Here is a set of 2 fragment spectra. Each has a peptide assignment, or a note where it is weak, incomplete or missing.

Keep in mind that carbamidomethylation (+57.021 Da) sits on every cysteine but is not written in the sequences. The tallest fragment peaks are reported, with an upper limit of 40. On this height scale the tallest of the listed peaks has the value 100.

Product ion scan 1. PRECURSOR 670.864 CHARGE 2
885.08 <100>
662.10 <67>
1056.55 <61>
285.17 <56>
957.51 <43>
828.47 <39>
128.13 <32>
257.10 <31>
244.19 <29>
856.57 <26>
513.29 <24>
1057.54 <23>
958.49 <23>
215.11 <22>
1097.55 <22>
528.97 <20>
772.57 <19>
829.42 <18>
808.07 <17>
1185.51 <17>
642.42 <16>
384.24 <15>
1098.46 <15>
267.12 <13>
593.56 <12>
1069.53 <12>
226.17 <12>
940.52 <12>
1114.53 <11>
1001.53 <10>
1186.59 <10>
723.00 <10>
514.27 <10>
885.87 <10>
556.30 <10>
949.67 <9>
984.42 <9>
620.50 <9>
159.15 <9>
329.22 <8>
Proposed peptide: (ac)-LEVEWERLPK
Estimated confidence: favoured, 80%
Runners-up: none of these, outside chance, 20%
Measured neutral mass: 1339.713 Da
Interpreted peaks: a(1) = 128.13, W immonium = 159.15, y(2)-H2O = 226.17, y(2) = 244.19, a(2) = 257.10, b(2)-H2O = 267.12, b(2) = 285.17, b(3) = 384.24, b(4) or y(4) = 513.29, y(8)^2 = 528.97, y(9)^2 = 593.56, y(5) = 642.42, parent-H2O^2 = 662.10, y(6) = 828.47, y(6) iso1 = 829.42, y(7)-NH3 = 940.52, y(7) = 957.51, y(7) iso1 = 958.49, b(7) = 984.42, y(8) = 1056.55, y(8) iso1 = 1057.54, a(8) = 1069.53, b(8) = 1097.55, b(8) iso1 = 1098.46, y(9) = 1185.51, y(9) iso1 = 1186.59

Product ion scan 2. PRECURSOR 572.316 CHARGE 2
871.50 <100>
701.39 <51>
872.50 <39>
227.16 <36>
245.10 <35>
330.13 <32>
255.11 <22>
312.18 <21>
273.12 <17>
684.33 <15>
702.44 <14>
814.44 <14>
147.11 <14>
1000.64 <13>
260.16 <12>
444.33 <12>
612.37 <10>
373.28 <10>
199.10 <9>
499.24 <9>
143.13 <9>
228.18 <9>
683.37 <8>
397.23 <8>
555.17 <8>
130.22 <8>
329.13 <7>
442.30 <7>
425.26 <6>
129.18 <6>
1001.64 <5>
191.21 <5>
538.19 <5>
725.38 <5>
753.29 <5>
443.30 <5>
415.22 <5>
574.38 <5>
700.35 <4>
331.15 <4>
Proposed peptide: (ac)-TEGIQEALLK
Estimated confidence: favoured, 70%
Runners-up: none of these, outside chance, 30%
Measured neutral mass: 1142.617 Da
Interpreted peaks: y(1)-H2O = 129.18, y(1)-NH3 = 130.22, y(1) = 147.11, a(2) = 245.10, b(2)-H2O = 255.11, y(2) = 260.16, b(2) = 273.12, b(3)-H2O = 312.18, b(3) = 330.13, y(3) = 373.28, a(4) = 415.22, b(4)-H2O = 425.26, y(4) = 444.33, y(6)-H2O or b(6)-NH3 = 683.37, y(6)-NH3 = 684.33, b(6) = 700.35, y(6) = 701.39, y(6) iso1 = 702.44, b(7)-H2O = 753.29, y(7) = 814.44, y(8) = 871.50, y(8) iso1 = 872.50, y(9) = 1000.64, y(9) iso1 = 1001.64

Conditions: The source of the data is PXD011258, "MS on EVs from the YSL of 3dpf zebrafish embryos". The specimen is from Danio rerio. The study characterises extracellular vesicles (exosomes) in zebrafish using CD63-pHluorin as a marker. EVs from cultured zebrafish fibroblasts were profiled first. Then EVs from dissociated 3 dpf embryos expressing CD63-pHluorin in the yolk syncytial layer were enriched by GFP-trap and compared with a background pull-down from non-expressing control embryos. Embryos dissociated with collagenase I; exosomes isolated from supernatant by ultracentrifugation; GFP-trap enrichment; nanoLC C18 100 min gradient on Orbitrap Fusion, HCD with ion trap MS2. For digestion, trypsin was used. Instrument = LTQ Orbitrap; fragmentation = HCD. MS2 resolution: low (0.5 m/z tolerance).